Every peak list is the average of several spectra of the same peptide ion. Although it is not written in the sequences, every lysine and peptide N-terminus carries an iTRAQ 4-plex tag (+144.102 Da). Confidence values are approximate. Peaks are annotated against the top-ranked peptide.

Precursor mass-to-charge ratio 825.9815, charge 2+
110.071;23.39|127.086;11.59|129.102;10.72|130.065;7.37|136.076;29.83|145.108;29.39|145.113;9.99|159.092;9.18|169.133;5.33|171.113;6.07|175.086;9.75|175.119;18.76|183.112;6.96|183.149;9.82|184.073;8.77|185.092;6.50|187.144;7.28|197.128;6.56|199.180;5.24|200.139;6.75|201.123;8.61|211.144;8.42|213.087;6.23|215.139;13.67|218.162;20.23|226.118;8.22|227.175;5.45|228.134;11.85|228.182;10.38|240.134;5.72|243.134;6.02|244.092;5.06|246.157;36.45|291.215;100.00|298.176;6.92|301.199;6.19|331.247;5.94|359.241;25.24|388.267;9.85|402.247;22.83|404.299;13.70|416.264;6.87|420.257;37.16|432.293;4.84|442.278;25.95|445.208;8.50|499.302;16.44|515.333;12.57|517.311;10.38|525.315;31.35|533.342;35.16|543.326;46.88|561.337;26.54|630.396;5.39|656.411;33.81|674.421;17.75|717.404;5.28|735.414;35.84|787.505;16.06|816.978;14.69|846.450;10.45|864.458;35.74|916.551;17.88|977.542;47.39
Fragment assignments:
* 145.11 = intact tag
* 159.09 = immonium W
* 187.14 = int. IT-CO
* 197.13 = int. IT-H2O
* 199.18 = int. IL-CO
* 215.14 = int. IT
* 218.16 = a1
* 227.18 = int. IL
* 243.13 = int. LE
* 246.16 = b1
* 291.22 = y1
* 331.25 = a2
* 359.24 = b2
* 402.25 = y2-H2O
* 420.26 = y2
* 432.29 = a3
* 442.28 = b3-H2O
* 445.21 = int. LEW[+15.9949]
* 515.33 = y3-H2O
* 533.34 = y3
* 543.33 = b4-H2O
* 561.34 = b4
* 656.41 = b5-H2O
* 674.42 = b5
* 717.40 = y4-H2O
* 735.41 = y4
* 787.51 = b6
* 816.98 = prec-H2O(2+)
* 846.45 = y5-H2O
* 864.46 = y5
* 916.55 = b7
* 977.54 = y6
First choice: TITTILEW[+15.9949]LEK 0.99
Formula: C71[13C]6H127N15[15N]2O22
Calculated mass: 1649.9484 Da

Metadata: The sample was taken from Plasmodium falciparum. Which fragmentation method? HCD.